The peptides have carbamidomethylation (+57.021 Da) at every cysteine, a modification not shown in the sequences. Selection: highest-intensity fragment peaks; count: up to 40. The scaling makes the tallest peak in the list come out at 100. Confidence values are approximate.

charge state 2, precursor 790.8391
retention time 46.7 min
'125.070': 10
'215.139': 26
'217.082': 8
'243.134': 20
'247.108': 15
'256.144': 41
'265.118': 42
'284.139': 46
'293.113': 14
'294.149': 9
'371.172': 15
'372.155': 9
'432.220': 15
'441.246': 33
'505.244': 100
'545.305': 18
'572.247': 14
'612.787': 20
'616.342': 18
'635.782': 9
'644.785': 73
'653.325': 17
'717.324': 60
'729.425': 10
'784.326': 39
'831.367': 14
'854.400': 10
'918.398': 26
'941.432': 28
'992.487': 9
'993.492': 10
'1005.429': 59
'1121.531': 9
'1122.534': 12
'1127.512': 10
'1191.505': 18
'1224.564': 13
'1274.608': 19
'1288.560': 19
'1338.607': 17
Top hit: EYPWSSNPDPNM[+15.9949]K
Estimated probability: 99%
Alternatives: none
Calculated mass: 1579.6613 Da
Precursor mass error: +1.5 ppm
Cleavages seen: 8 of 12
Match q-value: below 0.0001
Peak annotations:
- 294.149: y2
- 505.244: y4
- 717.324: y6
- 831.367: y7
- 918.398: y8
- 1005.429: y9
- 1191.505: y10
- 1288.560: y11
- 644.785: y11++
- 293.113: b2
- 441.246: y4-CH4SO
- 653.325: y6-CH4SO
- 854.400: y8-CH4SO
- 941.432: y9-CH4SO
- 1127.512: y10-CH4SO
- 1224.564: y11-CH4SO
- 612.787: y11-CH4SO++
- 635.782: y11-H2O++
- 372.155: b3-H2O
- 265.118: a2
- 256.144: internal PW-CO
- 284.139: internal PW
- 371.172: internal PWS
- 572.247: internal PWSSN
Probable co-eluting peptide: IESEEDM[+15.9949]LALQER, charge 2, m/z 789.87; its peaks: b2 243.134, y3 432.220, y4 545.305, y5 616.342, y6 729.425

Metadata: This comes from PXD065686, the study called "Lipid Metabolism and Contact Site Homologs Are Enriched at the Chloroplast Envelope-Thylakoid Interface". Source organism: Lathyrus oleraceus. Experimental condition: material: chloroplast membrane fraction; extract: sucrose gradient membrane fraction, in-gel tryptic digest. The digest was prepared with trypsin. Acquired on Orbitrap Eclipse.